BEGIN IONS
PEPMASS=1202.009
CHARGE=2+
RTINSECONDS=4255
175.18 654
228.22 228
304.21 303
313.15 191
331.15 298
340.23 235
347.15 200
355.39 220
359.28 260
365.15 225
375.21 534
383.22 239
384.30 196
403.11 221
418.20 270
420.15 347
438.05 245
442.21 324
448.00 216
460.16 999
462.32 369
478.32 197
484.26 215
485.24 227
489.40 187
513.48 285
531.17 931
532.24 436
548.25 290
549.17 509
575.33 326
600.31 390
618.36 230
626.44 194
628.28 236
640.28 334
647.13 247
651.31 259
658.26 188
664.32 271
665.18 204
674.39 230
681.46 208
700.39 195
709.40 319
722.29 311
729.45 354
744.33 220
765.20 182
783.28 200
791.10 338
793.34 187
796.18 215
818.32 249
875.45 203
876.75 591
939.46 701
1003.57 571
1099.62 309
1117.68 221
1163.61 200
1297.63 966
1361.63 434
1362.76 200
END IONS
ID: ENSM[+15.9949]AC[+57.0215]VSFPTC[+57.0215]PLAM[+15.9949]AEAER [confident]
Modifications: oxidation on M4, carbamidomethylation on C6, carbamidomethylation on C12 and oxidation on M16
Molecular formula: C97H155N27O36S4
Calculated monoisotopic mass: 2402.0011 Da
Backbone bonds with an ion: 13 of 20
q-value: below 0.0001
Stretches of unproven order: E1-S3, V7-F9, P10-T11, P13-L14, A17-E18
Matched peaks:
| m/z | ion |
|---|---|
| 175.18 | y1 |
| 304.21 | y2 |
| 313.15 | b3-H2O |
| 331.15 | b3 |
| 375.21 | y3 |
| 460.16 | b4-H2O |
| 478.32 | b4 |
| 531.17 | b5-H2O |
| 532.24 | b5-H2O 13C |
| 549.17 | b5 |
| 575.33 | y5 |
| 681.46 | y12^2 |
| 709.40 | b6 |
| 722.29 | y6 |
| 793.34 | y7 |
| 1003.57 | y9 |
| 1163.61 | y10 |
| 1361.63 | y12 |
| 1362.76 | y12 13C |

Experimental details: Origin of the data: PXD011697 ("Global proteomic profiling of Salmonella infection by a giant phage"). The biological material was derived from Salmonella phage SPN3US. Experimental condition: material: cells; medium: M9CA medium with glucose. Protein cleavage by trypsin. Analysis was carried out on Orbitrap Fusion Lumos. Fragment tolerance: 0.5 m/z.